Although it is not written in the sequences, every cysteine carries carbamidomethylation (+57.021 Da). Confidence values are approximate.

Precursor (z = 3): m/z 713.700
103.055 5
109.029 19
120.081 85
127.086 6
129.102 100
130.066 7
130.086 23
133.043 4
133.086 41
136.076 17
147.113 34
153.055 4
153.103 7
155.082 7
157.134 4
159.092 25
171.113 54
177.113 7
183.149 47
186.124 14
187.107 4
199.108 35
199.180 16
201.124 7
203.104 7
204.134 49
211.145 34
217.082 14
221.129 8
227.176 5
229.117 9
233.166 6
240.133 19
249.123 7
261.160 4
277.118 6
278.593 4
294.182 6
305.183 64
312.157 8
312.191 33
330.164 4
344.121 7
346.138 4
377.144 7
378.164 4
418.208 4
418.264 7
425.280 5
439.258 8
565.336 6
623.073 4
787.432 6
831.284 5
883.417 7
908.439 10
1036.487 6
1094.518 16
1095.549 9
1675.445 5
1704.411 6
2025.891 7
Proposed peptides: {"TPLLDTFEKWNNDFITGK": "99%"}
Mods: none; Calculated monoisotopic mass: 2138.0684 Da; Cleavages seen: 10 of 17; Observed mass: 2138.078 Da; Order not fixed by the main ion series: T1-P2, D5-K9, N11-D13
Fragment assignments:
103.055 5 unknown
109.029 19 unknown
120.081 85 imm. F
127.086 6 unknown
129.102 100 y(1)-H2O
130.066 7 unknown
130.086 23 y(1)-NH3
133.043 4 unknown
133.086 41 unknown
136.076 17 unknown
147.113 34 y(1)
153.055 4 unknown
153.103 7 unknown
155.082 7 unknown
157.134 4 unknown
159.092 25 imm. W
171.113 54 a(2)
177.113 7 unknown
183.149 47 int PL-CO
186.124 14 y(2)-H2O
187.107 4 y(2)-NH3
199.108 35 b(2)
199.180 16 int LL-CO
201.124 7 y(4)-NH3 2+
203.104 7 unknown
204.134 49 y(2)
211.145 34 int PL
217.082 14 int DT
221.129 8 int TF-CO
227.176 5 int LL
229.117 9 int LD
233.166 6 int FI-CO
240.133 19 unknown
249.123 7 int TF
261.160 4 int FI
277.118 6 int FE
278.593 4 unknown
294.182 6 b(3)-H2O
305.183 64 y(3)
312.157 8 int LDT-H2O
312.191 33 b(3)
330.164 4 int LDT
344.121 7 int NND
346.138 4 unknown
377.144 7 int NDF
378.164 4 int TFE
418.208 4 unknown
418.264 7 y(4)
425.280 5 b(4)
439.258 8 int PLLD
565.336 6 y(5)
623.073 4 unknown
787.432 6 unknown
831.284 5 unknown
883.417 7 unknown
908.439 10 y(8)
1036.487 6 unknown
1094.518 16 y(9)
1095.549 9 unknown
1675.445 5 unknown
1704.411 6 unknown
2025.891 7 unknown

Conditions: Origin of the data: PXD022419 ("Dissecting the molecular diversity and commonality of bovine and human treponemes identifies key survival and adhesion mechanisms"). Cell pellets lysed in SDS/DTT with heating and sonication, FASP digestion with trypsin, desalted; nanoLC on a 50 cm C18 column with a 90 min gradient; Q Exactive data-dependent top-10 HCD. Conditions of this sample: material: cell pellet. Proteins were cut into peptides with trypsin. These spectra were measured on Q Exactive.